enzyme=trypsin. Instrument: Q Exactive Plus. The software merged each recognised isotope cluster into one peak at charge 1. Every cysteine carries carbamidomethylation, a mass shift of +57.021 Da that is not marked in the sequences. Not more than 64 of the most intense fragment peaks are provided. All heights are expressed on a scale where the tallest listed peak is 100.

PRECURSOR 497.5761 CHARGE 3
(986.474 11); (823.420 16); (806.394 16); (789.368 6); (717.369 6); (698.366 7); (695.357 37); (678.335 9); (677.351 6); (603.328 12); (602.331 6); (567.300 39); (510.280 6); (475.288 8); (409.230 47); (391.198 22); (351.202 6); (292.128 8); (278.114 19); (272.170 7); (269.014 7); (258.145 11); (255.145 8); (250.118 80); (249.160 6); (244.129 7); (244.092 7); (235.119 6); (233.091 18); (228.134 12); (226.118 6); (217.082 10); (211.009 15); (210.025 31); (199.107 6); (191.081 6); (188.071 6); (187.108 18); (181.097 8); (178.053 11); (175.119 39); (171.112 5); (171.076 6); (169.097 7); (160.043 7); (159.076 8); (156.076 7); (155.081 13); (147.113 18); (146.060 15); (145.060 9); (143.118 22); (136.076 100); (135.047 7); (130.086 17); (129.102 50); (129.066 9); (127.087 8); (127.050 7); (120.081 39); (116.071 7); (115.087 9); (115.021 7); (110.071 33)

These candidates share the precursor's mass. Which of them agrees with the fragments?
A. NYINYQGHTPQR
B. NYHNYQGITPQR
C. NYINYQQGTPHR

C.

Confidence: almost certain, 99%
Labelled peaks: 110.071 = imm H, 136.076 = imm Y, 159.076 = int. GT, 171.112 = int. TP-28, 175.119 = y1, 181.097 = int. TP-18, 199.107 = int. TP, 228.134 = int. IN, 235.119 = int. PH, 250.118 = a2, 278.114 = b2, 292.128 = int. YQ, 391.198 = b3, 409.230 = y3, 510.280 = y4, 567.300 = y5, 677.351 = y6-18, 678.335 = y6-17, 695.357 = y6, 806.394 = y7-17, 823.420 = y7, 986.474 = y8